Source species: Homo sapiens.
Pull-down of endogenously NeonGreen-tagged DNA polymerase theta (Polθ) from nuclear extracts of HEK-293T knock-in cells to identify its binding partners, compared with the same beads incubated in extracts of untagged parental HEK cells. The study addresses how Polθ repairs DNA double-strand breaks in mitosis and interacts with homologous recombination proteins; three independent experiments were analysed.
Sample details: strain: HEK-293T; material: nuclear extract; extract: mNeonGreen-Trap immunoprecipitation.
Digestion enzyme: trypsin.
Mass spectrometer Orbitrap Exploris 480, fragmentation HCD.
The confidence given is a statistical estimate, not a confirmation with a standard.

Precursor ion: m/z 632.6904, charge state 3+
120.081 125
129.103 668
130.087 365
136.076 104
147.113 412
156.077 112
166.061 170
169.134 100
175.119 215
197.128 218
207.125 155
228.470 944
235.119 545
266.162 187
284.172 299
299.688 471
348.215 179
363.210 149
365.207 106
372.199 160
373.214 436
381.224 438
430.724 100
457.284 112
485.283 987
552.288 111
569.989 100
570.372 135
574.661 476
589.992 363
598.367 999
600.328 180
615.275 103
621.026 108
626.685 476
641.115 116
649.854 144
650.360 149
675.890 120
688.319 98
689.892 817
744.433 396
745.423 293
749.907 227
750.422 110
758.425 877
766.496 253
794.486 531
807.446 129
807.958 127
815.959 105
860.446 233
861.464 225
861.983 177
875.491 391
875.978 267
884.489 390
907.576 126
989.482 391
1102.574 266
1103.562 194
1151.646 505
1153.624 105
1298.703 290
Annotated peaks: 147.113 y1 | 284.172 y2 | 381.224 y3 | 745.423 y6 | 373.214 y6 2+ | 860.446 y7 | 430.724 y7 2+ | 989.482 y8 | 1102.574 y9 | 1298.703 y11 | 649.854 y11 2+ | 372.199 b3 | 485.283 b4 | 598.367 b5 | 299.688 b5 2+ | 348.215 b6 2+ | 794.486 b7 | 907.576 b8 | 1151.646 b10 | 689.892 b12 2+ | 758.425 b13 2+ | 875.491 b15 2+ | 129.103 y1-H2O | 130.087 y1-NH3 | 266.162 y2-H2O | 861.464 y15-H2O 2+ | 861.983 y15-NH3 2+ | 749.907 b13-NH3 2+ | 570.372 a5 | 766.496 a7 | 626.685 precursor-H2O 3+ | 169.134 PV-CO internal | 197.128 PV internal | 207.125 HP-CO internal | 235.119 HP internal | 365.207 ARH internal | 650.360 y11 2+ isotope
Suggested sequence: RTNIIPVIEDARHPHK - confident, 99%
Calculated mass: 1895.0490 Da
Explained intensity: 71%
From protein: rRNA 2'-O-methyltransferase fibrillarin (FBL, P22087)
Taxon: Homo sapiens
Neutral mass: 1895.049 Da
Order taken from the database: R1-N3, A11-R12